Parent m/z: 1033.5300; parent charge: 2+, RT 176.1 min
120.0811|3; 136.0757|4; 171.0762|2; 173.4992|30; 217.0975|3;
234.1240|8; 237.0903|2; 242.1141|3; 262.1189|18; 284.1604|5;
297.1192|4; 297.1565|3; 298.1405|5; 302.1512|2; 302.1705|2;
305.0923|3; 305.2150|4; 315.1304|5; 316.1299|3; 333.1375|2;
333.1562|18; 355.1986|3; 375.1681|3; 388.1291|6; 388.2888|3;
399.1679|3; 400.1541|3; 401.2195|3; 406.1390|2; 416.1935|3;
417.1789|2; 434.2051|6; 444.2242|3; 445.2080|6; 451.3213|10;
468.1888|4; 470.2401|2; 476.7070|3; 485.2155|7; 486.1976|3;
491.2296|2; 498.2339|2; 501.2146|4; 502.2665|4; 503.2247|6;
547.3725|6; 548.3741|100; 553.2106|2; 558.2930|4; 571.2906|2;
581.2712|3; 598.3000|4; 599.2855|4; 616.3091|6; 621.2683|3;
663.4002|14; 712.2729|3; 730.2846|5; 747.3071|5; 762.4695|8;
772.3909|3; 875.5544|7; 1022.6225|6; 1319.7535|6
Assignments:
548.3741 → y2
663.4002 → y3
451.3213 → y1
762.4695 → y4
875.5544 → y5
1319.7535 → y9
1022.6225 → y6
445.2080 → PAEF internal
388.1291 → b4-H2O
298.1405 → PAE internal
730.2846 → b7-NH3
747.3071 → b7
305.2150 → intact tag
558.2930 → PAEFI internal
501.2146 → b5-H2O
120.0811 → imm. F
375.1681 → C[Carbamidomethyl]TI internal
305.0923 → b3
406.1390 → b4
Sequence: SGC[Carbamidomethyl]TINNPAEFIVDPK[TMTpro] (confidence 0.99)
Error: -1.0 ppm
Matched intensity: 48%
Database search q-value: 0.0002
Precursor neutral mass: 2065.045 Da
Stretches of unproven order: S1-C3, I5-N7, P8-E10

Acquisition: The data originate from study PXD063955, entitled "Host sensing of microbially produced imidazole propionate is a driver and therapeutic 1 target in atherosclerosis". Source species: Mus musculus. The proteins underwent trypsin digestion. The peptide ions were fragmented by HCD; the mass spectrometer was Orbitrap Fusion.